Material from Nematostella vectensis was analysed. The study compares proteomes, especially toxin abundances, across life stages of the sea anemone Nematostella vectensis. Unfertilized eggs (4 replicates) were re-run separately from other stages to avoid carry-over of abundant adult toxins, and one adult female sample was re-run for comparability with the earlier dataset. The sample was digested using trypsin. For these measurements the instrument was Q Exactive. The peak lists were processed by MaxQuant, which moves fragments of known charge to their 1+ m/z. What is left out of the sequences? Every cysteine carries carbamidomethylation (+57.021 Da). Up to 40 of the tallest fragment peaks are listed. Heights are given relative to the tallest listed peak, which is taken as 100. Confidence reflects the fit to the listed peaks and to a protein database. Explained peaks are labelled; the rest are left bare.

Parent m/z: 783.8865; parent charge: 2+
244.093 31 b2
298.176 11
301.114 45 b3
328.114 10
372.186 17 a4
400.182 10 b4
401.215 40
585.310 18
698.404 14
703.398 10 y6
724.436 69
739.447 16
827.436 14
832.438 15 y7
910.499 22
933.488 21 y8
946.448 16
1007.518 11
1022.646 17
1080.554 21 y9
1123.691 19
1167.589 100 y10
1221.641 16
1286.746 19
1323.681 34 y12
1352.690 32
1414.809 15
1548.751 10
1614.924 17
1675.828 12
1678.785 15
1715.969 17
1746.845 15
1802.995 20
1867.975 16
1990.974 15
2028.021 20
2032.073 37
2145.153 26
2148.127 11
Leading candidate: DQGVSFTEIQDSLK (confidence 99%)
Mods: none | Calculated mass: 1565.7573 Da | Precursor mass error: +0.7 ppm | Matched intensity: 34% | Bonds covered: 7 of 13 | From protein: VPS10 domain-containing protein (NEMVEDRAFT_v1g242499, A7S315) | Location: 254-267 | Species: Nematostella vectensis | Measured neutral mass: 1565.758 Da